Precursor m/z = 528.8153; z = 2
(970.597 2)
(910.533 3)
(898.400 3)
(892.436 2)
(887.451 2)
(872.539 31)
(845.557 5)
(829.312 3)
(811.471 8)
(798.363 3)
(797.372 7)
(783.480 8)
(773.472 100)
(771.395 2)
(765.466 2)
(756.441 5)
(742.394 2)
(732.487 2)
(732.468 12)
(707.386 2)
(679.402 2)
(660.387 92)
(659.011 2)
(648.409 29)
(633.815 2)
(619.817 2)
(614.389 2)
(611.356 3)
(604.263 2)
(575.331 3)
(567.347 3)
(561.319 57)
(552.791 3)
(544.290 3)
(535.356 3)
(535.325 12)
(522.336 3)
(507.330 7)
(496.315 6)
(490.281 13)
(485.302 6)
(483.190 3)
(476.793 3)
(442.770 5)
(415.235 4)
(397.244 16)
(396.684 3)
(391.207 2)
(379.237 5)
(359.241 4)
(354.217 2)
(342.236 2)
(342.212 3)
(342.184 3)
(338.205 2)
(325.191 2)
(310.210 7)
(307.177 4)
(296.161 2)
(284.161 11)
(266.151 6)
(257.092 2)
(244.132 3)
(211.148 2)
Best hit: SPVLVAMALR (99%)
Modifications: none
Elemental formula: C47H85N13O12S
Intensity explained: 66%
Cleavages seen: 7 of 9
Observed mass: 1055.616 Da
Ion assignments:
266.151 → b3-H2O
284.161 → b3
342.212 → y3-NH3
359.241 → y3
379.237 → b4-H2O
397.244 → b4
415.235 → internal-LVAM
485.302 → y9++
490.281 → y4
496.315 → b5
544.290 → y5-NH3
561.319 → y5
567.347 → b6
611.356 → internal-PVLVAM
660.387 → y6
756.441 → y7-NH3
773.472 → y7
872.539 → y8

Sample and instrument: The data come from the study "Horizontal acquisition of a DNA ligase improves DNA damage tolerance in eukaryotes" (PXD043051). Sample origin: Adineta vaga. Sample conditions: material: whole animal soluble protein extract. Proteolytic enzyme: trypsin. Acquisition instrument: timsTOF Pro.